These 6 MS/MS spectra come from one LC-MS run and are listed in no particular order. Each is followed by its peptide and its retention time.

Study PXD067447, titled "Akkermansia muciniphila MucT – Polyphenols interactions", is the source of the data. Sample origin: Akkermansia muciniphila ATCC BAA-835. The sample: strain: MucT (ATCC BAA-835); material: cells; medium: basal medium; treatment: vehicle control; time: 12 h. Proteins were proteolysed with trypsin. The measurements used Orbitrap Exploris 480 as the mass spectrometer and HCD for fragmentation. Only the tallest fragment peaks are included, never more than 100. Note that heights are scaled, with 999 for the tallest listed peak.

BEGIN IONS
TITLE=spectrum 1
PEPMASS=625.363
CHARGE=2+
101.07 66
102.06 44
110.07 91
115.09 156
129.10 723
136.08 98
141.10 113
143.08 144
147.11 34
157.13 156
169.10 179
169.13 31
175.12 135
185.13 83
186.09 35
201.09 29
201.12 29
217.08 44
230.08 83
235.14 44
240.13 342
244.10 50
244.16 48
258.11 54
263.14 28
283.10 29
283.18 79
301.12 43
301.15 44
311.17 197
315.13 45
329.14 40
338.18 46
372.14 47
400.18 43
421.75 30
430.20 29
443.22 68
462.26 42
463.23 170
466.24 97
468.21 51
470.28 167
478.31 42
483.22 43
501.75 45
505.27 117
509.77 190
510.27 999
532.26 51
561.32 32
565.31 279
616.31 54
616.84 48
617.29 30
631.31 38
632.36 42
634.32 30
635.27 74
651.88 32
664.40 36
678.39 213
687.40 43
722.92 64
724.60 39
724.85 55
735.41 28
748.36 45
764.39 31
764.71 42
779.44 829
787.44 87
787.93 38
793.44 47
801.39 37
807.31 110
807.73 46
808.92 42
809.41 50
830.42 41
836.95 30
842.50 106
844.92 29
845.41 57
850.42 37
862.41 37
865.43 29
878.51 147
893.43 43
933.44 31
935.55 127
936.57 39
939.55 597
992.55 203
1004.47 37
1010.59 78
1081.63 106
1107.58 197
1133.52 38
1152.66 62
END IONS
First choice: PAAAPPIAVSVEK
Confidence: almost certain, 99%
Other contenders: n/a
Annotation:
102.06: Imm-E
129.10: y1-H2O
141.10: a2
147.11: y1
169.10: b2
240.13: b3
283.18: a4
311.17: b4
421.75: y8++
462.26: y4
470.28: y9++
478.31: PPIAV internal
505.27: b6
632.36: y6
842.50: y8
939.55: y9
1010.59: y10
1081.63: y11
1152.66: y12
Elution time: 22.8 minutes

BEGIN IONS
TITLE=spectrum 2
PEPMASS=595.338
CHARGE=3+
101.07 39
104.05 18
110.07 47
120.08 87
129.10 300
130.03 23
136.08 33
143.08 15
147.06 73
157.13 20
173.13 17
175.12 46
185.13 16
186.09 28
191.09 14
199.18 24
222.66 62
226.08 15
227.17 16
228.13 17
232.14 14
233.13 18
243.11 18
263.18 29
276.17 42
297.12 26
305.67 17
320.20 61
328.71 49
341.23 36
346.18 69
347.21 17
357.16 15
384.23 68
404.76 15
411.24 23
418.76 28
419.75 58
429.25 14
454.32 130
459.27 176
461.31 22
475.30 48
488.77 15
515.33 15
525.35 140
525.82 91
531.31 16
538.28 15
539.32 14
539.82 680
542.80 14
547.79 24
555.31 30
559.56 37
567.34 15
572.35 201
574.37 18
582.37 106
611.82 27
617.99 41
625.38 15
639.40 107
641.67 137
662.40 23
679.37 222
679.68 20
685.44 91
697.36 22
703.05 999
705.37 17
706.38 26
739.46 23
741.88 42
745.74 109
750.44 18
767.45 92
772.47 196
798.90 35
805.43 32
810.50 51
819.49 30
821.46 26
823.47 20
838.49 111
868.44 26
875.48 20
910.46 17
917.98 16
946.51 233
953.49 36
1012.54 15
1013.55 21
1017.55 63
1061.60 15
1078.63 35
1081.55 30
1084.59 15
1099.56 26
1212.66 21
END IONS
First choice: RALLANQAC(+71.04)SLILNGR
Confidence: highly likely, 90%
Other contenders: n/a
Annotation:
101.07: Imm-Q
175.12: y1
232.14: y2
263.18: b5++
320.20: b6++
341.23: b3
346.18: y3
384.23: b7++
411.24: b8-NH3++
419.75: b8++
454.32: b4
459.27: y4
525.35: b5
572.35: y5
639.40: b6
685.44: y6
767.45: b7
772.47: y7
810.50: a8
821.46: b8-NH3
838.49: b8
946.51: y8
1012.54: b9
1017.55: y9
1081.55: b10-H2O
1099.56: b10
1212.66: b11
Elution time: 30.0 minutes

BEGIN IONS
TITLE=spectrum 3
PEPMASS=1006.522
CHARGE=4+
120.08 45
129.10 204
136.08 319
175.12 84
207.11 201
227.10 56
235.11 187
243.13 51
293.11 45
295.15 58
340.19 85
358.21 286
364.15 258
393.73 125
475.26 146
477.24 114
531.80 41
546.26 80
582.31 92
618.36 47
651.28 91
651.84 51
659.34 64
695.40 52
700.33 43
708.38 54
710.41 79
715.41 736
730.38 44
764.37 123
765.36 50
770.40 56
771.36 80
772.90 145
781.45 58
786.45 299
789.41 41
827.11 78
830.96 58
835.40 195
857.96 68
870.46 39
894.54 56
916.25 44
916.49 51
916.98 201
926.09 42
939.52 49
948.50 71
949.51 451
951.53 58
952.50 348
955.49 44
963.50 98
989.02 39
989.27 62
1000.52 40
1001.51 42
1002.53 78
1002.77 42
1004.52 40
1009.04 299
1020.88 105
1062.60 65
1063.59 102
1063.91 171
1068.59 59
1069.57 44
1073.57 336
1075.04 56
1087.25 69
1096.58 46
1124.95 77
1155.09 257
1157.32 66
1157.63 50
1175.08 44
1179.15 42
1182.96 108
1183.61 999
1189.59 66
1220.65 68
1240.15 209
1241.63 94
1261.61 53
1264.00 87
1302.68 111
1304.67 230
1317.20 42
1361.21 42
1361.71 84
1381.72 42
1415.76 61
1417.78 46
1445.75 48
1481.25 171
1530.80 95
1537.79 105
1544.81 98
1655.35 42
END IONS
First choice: AYELC(+71.04)LAKPELLEIGYEIAGDRIEEAIYAPSKVER
Confidence: highly likely, 90%
Other contenders: n/a
Annotation:
136.08: Imm-Y
175.12: y1
207.11: a2
227.10: PE internal
235.11: b2
243.13: EL internal
293.11: YE internal
340.19: PEL internal
358.21: y6++
364.15: b3
393.73: y7++
475.26: y8++
477.24: b4
531.80: y9++
618.36: y5
651.28: b5
651.84: b11++
695.40: PELLEI internal
708.38: b12++
715.41: y6
764.37: b6
770.40: y20+++
772.90: b13++
786.45: y7
789.41: y21+++
827.11: y22+++
830.96: y14++
835.40: b7
857.96: b15++
916.98: y16++
949.51: y8
952.50: y17++
963.50: b8
1000.52: y18-NH3++
1009.04: y18++
1020.88: y27+++
1062.60: y9
1073.57: y19++
1087.25: y29+++
1124.95: y30+++
1155.09: y20++
1175.08: y21-NH3++
1182.96: y31+++
1183.61: y21++
1189.59: b10
1220.65: y32+++
1240.15: y22++
1302.68: b11
1304.67: y23++
1361.21: y24++
1361.71: y24++ isotope
1415.76: b12
1481.25: b26++
1530.80: y27++
1537.79: b27++
1544.81: b13
Elution time: 51.3 minutes

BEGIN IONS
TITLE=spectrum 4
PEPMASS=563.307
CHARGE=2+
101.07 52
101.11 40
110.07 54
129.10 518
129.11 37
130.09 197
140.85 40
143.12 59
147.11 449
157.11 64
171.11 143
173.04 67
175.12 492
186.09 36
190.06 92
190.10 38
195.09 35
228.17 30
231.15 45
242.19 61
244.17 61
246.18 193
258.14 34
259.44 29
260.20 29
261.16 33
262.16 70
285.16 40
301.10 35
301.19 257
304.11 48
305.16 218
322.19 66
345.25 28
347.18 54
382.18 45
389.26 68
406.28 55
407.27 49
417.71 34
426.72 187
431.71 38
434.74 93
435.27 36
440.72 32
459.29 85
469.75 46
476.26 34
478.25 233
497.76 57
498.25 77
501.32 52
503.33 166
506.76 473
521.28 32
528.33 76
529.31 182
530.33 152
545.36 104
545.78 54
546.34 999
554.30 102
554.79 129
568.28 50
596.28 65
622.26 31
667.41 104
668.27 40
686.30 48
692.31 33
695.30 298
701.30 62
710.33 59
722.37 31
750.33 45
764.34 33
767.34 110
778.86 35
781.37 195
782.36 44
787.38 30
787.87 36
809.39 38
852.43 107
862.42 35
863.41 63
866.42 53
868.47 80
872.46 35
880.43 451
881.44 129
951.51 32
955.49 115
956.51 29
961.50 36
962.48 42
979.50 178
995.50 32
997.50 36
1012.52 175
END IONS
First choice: LGSSNHANVVK
Confidence: almost certain, 99%
Other contenders: n/a
Annotation:
101.11: Imm-K
110.07: Imm-H
129.10: y1-H2O
130.09: y1-NH3
143.12: a2
147.11: y1
171.11: b2
186.09: AN internal
228.17: y2-H2O
246.18: y2
258.14: b3
285.16: ANV internal
345.25: y3
382.18: b8-H2O++
431.71: b9-H2O++
434.74: y8++
440.72: b9++
459.29: y4
478.25: y9++
497.76: y10-H2O++
498.25: y10-NH3++
506.76: y10++
530.33: y5
554.30: prec-H2O++
554.79: prec-NH3++
568.28: a6
596.28: b6
764.34: b8-NH3
862.42: b9-H2O
863.41: b9-NH3
868.47: y8
880.43: b9
951.51: a10
955.49: y9
962.48: b10-NH3
979.50: b10
995.50: y10-NH3
1012.52: y10
Elution time: 8.6 minutes

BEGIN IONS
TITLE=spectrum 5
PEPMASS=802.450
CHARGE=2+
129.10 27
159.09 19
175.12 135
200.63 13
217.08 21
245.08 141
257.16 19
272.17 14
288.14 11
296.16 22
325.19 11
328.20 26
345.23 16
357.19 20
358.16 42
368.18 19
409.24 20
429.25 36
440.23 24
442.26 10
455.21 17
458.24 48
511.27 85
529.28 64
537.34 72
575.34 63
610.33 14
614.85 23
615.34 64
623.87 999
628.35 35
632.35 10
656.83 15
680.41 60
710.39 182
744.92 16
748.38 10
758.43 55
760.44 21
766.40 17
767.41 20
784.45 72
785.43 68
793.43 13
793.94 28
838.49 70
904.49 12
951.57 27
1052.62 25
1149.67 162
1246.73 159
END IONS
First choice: DELPPTLKPQVNPR
Confidence: almost certain, 99%
Other contenders: n/a
Annotation:
175.12: y1
217.08: a2
245.08: b2
272.17: y2
296.16: PPT internal
325.19: PQV internal
358.16: b3
409.24: LPPT internal
455.21: b4
537.34: PPTLK internal
575.34: y10++
623.87: y11++
680.41: y12++
710.39: y6
744.92: y13++
748.38: b7-H2O
766.40: b7
793.94: prec-NH3++
838.49: y7
951.57: y8
1052.62: y9
1149.67: y10
1246.73: y11
Elution time: 21.1 minutes

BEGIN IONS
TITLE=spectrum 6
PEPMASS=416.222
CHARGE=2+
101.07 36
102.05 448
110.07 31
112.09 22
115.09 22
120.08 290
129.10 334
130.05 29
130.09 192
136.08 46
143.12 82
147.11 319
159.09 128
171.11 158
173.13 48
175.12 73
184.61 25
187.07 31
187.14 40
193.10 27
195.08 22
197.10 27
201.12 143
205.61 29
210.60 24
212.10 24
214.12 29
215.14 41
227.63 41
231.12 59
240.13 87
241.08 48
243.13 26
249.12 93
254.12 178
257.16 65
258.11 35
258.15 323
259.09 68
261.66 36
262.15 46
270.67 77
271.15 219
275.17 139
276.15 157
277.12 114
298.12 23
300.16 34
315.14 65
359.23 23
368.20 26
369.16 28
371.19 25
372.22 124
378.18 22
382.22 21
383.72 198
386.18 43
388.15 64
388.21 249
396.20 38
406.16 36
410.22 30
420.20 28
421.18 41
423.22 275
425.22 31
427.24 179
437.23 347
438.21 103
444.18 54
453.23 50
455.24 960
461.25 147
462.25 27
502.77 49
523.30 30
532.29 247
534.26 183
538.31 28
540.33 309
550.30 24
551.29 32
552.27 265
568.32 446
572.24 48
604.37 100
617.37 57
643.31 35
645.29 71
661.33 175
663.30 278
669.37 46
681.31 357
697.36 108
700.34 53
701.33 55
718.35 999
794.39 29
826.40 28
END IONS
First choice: LGEAWQK
Confidence: almost certain, 99%
Other contenders: n/a
Annotation:
101.07: Imm-Q
102.05: Imm-E
129.10: y1-H2O
130.09: y1-NH3
143.12: a2
147.11: y1
159.09: Imm-W
171.11: b2
257.16: y2-H2O
258.15: y2-NH3
275.17: y2
300.16: b3
371.19: b4
386.18: AWQ internal
461.25: y3
532.29: y4
661.33: y5
700.34: y6-H2O
701.33: y6-NH3
718.35: y6
Elution time: 20.3 minutes